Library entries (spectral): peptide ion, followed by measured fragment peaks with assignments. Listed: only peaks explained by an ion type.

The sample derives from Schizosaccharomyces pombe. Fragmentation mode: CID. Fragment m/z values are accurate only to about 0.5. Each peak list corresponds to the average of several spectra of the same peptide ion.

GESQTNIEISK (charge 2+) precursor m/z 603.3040
216.2 11 y2-H2O
234.2 34 y2
256.2 11 b3-H2O
347.3 38 y3
384.3 11 b4-H2O
476.3 73 y4
510.4 79 y9^2
703.5 58 y6
704.4 13 y6 13C
712.3 13 b7-H2O
730.3 16 b7
731.4 9 b7 13C
804.4 100 y7
805.4 16 y7 13C
841.3 12 b8-H2O
842.3 16 b8-NH3
859.3 11 b8
915.5 11 y8-NH3
932.4 22 y8
954.5 31 b9-H2O
955.4 16 b9-H2O 13C
972.6 37 b9
973.6 13 b9 13C
1019.5 37 y9
1020.4 11 y9 13C
1059.4 9 b10
Confidence: 99%

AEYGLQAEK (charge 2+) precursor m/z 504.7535
173.1 7 a2
201.0 19 b2
347.2 8 y3
404.7 19 y7^2
458.3 4 y4-NH3
460.3 9 y8-H2O^2
469.4 12 y8^2
475.4 13 y4
495.4 73 p-H2O^2
588.4 5 y5
645.3 29 y6
646.4 4 y6 13C
808.4 100 y7
809.5 17 y7 13C
862.4 6 b8
Confidence: 99%

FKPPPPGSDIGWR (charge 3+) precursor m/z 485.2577
276.1 15 b2
284.3 11 b5^2
332.9 5 b6^2
404.7 3 b8^2
418.3 22 y3
419.3 5 y3 13C
444.3 5 y8^2
453.1 9 b9-H2O^2 or b4-NH3
492.7 7 y9^2
519.0 3 b10^2
531.2 8 y4
541.5 5 y10^2
567.4 2 b5
580.7 22 y11-H2O^2
589.8 100 y11^2
733.3 3 y6
887.5 7 y8
888.6 3 y8 13C
Confidence: 99%